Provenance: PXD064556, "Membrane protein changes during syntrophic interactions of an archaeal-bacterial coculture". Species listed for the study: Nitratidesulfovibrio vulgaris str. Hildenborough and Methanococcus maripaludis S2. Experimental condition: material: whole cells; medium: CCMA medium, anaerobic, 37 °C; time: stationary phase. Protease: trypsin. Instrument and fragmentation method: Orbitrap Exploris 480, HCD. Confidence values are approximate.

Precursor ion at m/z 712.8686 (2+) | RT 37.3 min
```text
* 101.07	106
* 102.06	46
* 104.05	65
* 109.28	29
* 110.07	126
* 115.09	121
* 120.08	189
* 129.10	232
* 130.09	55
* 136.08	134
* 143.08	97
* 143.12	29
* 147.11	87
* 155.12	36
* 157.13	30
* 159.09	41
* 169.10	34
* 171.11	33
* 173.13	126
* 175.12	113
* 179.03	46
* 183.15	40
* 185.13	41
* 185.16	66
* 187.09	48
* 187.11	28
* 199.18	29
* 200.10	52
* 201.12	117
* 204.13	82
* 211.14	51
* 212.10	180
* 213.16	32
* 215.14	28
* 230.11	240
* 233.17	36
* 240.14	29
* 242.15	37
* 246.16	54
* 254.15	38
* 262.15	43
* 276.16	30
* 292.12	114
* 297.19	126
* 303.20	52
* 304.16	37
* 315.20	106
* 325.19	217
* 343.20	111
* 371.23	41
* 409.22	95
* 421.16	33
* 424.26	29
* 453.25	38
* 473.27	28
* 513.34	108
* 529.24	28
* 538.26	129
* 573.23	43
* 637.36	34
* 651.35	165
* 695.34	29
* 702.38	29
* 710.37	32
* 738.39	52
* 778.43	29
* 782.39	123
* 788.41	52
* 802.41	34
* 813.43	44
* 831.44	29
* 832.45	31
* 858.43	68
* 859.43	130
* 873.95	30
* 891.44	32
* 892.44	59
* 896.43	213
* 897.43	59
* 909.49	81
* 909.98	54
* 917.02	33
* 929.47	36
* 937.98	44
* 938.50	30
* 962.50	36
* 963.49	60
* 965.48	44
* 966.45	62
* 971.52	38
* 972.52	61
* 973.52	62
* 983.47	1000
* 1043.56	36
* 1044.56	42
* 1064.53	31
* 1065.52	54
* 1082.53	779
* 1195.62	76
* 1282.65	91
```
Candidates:
  AASIVSNMLEFSR (prob. 99%)
Molecular formula: C61H101N17O20S
Precursor error: +6.8 ppm
Share of listed intensity explained: 56%
Bonds covered: 11 of 12
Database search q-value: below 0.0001
Protein: histidine kinase (DVU_3061, Q726P5)
Protein positions: 576-588
Species: Nitratidesulfovibrio vulgaris
Measured neutral mass: 1423.723 Da
Fragment assignments:
y1 +R 175.12
y2 +S 262.15
y3 +F 409.22
y4 +E 538.26
y5 +L 651.35
y6 +M 782.39
y7 +N 896.43
y8 +S 983.47
y9 +V 1082.53
y10 +I 1195.62
y11 +S 1282.65
b2 +AA 143.08
b3 +S 230.11
b4 +I 343.20
y9-H2O 1064.53
y9-NH3 1065.52
b3-H2O 212.10
b4-H2O 325.19
b5-H2O 424.26
a2 115.09
a4 315.20
int VS-H2O 169.10
int SI-CO 173.13
int IV-CO 185.16
int VS 187.11
int SI 201.12
int IV 213.16
int ASIV 371.23
imm. E 102.06
imm. M 104.05
imm. F 120.08